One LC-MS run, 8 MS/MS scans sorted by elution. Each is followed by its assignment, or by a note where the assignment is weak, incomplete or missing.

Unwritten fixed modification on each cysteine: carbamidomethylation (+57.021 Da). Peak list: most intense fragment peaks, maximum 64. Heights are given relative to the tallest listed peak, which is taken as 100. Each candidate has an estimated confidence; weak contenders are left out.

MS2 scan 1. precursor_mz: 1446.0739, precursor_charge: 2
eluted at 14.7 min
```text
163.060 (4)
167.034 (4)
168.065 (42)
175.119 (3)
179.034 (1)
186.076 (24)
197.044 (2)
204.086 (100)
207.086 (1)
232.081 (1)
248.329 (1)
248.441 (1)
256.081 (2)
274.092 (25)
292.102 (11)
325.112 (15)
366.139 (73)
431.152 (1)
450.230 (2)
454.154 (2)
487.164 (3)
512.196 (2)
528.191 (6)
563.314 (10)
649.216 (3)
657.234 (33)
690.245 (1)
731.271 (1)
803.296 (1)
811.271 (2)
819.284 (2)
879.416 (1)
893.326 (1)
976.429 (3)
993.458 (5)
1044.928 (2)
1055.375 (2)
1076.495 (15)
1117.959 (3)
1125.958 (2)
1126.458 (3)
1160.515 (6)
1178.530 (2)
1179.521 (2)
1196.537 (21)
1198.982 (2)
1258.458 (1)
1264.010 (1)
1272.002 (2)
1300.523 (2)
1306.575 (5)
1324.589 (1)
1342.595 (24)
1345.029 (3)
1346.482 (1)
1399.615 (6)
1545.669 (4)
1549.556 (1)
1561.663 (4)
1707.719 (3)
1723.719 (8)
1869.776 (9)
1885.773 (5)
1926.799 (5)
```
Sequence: N(HexNAc4Hex4Fuc1NeuAc1)NSDISSTR [90%]
Peak annotations: 175.119 y1, 450.230 y4, 563.314 y5, 879.416 y8, 431.152 b4, 168.065 HexNAc-2H2O oxonium, 186.076 HexNAc-H2O oxonium, 204.086 HexNAc oxonium, 274.092 NeuAc-H2O oxonium, 292.102 NeuAc oxonium, 366.139 HexHexNAc oxonium, 512.196 HexHexNAcFuc oxonium, 528.191 Hex2HexNAc oxonium, 657.234 HexHexNAcNeuAc oxonium, 993.458 Y0, 1196.537 Y1, 1342.595 Y1+Fuc, 1399.615 Y2, 1545.669 Y2+Fuc, 1561.663 Y3, 1723.719 Y4, 1885.773 Y5

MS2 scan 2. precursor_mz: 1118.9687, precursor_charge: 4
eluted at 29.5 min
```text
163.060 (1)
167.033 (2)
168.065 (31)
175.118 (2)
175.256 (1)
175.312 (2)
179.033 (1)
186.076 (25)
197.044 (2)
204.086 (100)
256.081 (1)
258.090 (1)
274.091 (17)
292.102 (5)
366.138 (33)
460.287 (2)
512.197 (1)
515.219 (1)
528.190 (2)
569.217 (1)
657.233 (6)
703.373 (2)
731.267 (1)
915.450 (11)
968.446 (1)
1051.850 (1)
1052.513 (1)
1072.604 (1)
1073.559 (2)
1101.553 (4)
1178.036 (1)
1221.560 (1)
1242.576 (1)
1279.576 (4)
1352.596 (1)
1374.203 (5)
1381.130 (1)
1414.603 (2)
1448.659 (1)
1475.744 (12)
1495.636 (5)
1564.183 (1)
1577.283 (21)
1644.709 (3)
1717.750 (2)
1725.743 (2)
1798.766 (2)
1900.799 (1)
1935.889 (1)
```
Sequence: GLTFQQNASSM(ox)CVPDQDTAIR, glycosylated (about 2118 Da of glycan, composition uncertain) [90%]
Peak annotations: 175.118 y1, 460.287 y4, 703.373 y6, 915.450 y8, 1495.636 y13, 168.065 HexNAc-2H2O oxonium, 186.076 HexNAc-H2O oxonium, 204.086 HexNAc oxonium, 366.138 HexHexNAc oxonium, 512.197 HexHexNAcFuc oxonium, 528.190 Hex2HexNAc oxonium, 1178.036 Y0^2+, 1279.576 Y1^2+, 1352.596 Y1+Fuc^2+

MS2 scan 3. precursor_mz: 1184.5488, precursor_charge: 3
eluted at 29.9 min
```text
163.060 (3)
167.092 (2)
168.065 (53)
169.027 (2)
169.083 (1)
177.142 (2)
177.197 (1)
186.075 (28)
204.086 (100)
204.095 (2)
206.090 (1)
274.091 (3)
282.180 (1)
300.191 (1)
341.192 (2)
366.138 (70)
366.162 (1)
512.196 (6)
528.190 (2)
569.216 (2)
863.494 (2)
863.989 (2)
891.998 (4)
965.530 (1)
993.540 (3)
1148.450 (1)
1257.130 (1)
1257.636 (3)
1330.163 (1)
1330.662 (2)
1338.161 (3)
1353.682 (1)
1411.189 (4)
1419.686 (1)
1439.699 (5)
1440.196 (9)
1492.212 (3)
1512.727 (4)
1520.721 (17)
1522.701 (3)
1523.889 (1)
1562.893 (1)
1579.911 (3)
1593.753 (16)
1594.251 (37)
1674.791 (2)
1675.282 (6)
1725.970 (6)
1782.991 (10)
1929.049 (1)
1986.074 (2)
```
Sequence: unassigned

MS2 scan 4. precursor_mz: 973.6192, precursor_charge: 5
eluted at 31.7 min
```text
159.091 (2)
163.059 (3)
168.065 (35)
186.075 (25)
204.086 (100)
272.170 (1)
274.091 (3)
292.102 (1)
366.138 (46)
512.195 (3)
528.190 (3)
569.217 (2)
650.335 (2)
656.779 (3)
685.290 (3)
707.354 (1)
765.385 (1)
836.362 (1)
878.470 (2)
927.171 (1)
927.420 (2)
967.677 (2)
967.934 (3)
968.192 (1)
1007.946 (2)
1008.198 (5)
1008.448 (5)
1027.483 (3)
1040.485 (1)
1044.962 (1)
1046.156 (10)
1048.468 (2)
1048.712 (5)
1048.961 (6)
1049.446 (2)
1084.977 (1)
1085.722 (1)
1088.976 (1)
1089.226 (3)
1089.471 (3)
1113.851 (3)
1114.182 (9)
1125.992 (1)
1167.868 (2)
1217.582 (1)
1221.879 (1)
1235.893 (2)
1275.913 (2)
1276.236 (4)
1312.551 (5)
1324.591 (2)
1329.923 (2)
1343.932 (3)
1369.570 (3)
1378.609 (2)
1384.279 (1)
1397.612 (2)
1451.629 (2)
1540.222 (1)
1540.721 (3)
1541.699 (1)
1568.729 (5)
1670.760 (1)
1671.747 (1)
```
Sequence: unidentified

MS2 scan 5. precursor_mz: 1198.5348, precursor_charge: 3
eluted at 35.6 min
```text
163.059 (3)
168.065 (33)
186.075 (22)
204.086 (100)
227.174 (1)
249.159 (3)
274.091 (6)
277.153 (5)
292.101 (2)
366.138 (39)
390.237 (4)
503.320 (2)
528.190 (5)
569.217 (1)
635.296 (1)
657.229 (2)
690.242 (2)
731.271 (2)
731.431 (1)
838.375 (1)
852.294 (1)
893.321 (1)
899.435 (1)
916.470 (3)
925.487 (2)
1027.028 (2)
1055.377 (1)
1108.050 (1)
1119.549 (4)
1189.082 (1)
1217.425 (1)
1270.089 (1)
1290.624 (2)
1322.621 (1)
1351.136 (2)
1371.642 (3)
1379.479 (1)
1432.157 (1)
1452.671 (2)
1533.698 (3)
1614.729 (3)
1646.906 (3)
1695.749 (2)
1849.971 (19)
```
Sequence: YIIILDPAISGNETK plus an N-glycan near 1947 Da; its composition is open [90%]
Peak annotations: 635.296 y6, 916.470 y9, 277.153 b2, 390.237 b3, 503.320 b4, 731.431 b6, 899.435 y9-NH3, 249.159 a2, 168.065 HexNAc-2H2O oxonium, 186.075 HexNAc-H2O oxonium, 204.086 HexNAc oxonium, 366.138 HexHexNAc oxonium, 528.190 Hex2HexNAc oxonium, 925.487 Y1^2+, 1027.028 Y2^2+, 1108.050 Y3^2+, 1189.082 Y4^2+, 1646.906 Y0, 1849.971 Y1, 227.174 int(II)

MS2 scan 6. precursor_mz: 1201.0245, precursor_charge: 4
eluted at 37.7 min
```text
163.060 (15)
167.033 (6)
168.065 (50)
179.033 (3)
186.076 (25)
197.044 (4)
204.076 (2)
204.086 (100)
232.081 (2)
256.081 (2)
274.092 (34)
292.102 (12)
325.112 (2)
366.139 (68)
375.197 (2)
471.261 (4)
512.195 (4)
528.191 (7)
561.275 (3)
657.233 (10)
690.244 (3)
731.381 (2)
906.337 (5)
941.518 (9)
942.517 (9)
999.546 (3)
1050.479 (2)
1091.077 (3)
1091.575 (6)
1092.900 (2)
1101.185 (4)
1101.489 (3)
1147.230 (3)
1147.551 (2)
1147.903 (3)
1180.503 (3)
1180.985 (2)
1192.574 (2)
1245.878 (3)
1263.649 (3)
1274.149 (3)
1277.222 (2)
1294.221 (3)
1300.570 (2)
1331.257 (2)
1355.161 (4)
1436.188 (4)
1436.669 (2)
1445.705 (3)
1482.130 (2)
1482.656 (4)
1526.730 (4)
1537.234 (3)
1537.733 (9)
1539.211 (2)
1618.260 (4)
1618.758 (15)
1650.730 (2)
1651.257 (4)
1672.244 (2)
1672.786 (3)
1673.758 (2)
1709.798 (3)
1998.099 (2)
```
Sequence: not identified

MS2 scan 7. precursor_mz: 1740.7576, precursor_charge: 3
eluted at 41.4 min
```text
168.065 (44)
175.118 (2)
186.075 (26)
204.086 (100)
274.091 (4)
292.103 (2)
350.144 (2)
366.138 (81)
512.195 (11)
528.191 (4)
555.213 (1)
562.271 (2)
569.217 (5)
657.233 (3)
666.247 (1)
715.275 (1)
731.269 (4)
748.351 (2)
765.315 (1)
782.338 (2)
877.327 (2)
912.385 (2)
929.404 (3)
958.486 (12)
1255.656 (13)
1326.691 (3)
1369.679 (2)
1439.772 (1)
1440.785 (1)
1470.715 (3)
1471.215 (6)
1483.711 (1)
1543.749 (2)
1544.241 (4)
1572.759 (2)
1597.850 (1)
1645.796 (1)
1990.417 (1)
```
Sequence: NPNNDQVFPNGTLAPSIPIWGGSWR plus an N-glycan near 2483 Da; its composition is open [90%]
Peak annotations: 175.118 y1, 562.271 y5, 748.351 y6, 958.486 y8, 1255.656 y11, 1326.691 y12, 1439.772 y13, 1597.850 y15, 555.213 b5, 782.338 b7, 929.404 b8, 666.247 b6-NH3, 765.315 b7-NH3, 912.385 b8-NH3, 168.065 HexNAc-2H2O oxonium, 186.075 HexNAc-H2O oxonium, 204.086 HexNAc oxonium, 366.138 HexHexNAc oxonium, 512.195 HexHexNAcFuc oxonium, 528.191 Hex2HexNAc oxonium, 1470.715 Y1^2+, 1543.749 Y1+Fuc^2+, 1440.785 y13 isotope, 1471.215 Y1^2+ isotope, 1544.241 Y1+Fuc^2+ isotope

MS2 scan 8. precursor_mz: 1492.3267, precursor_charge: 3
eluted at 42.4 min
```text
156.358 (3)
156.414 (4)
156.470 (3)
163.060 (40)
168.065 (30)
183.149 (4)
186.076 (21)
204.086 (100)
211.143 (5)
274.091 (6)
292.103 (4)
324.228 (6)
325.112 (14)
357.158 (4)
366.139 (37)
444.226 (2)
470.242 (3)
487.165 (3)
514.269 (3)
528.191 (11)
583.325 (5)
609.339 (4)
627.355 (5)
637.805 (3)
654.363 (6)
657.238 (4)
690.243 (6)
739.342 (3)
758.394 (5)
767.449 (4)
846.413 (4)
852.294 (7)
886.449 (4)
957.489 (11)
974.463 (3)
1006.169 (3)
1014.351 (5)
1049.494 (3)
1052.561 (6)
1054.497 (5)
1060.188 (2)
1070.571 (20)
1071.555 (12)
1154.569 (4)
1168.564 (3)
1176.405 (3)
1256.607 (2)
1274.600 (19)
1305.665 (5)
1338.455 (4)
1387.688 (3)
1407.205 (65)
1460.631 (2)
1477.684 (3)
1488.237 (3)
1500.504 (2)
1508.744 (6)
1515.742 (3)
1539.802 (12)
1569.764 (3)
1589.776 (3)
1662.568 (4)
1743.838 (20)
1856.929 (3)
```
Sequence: MATPLLMQALPMGALPQGPMQNATK with an N-glycan of about 1865 Da, composition not settled [90%]
Peak annotations: 846.413 y8, 974.463 y9, 514.269 b5, 627.355 b6, 758.394 b7, 886.449 b8, 957.489 b9, 1070.571 b10, 1539.802 b15, 1054.497 y10-NH3, 609.339 b6-H2O, 1052.561 b10-H2O, 168.065 HexNAc-2H2O oxonium, 186.076 HexNAc-H2O oxonium, 204.086 HexNAc oxonium, 366.139 HexHexNAc oxonium, 528.191 Hex2HexNAc oxonium, 1006.169 Y2^3+, 1060.188 Y3^3+, 1305.665 Y0^2+, 1407.205 Y1^2+, 1508.744 Y2^2+, 1589.776 Y3^2+, 183.149 int(PL-CO), 211.143 int(PL), 324.228 int(PLL), 357.158 int(PMQ), 444.226 int(LMQA), 470.242 int(PMGAL), 583.325 int(PLLMQ), 654.363 int(PLLMQA)

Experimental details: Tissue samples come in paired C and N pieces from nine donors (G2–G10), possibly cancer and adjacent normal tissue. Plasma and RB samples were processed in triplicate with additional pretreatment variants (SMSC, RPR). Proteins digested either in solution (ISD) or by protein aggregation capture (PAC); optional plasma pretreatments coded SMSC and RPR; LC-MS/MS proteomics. Enzyme: trypsin. Fragmentation was carried out by HCD.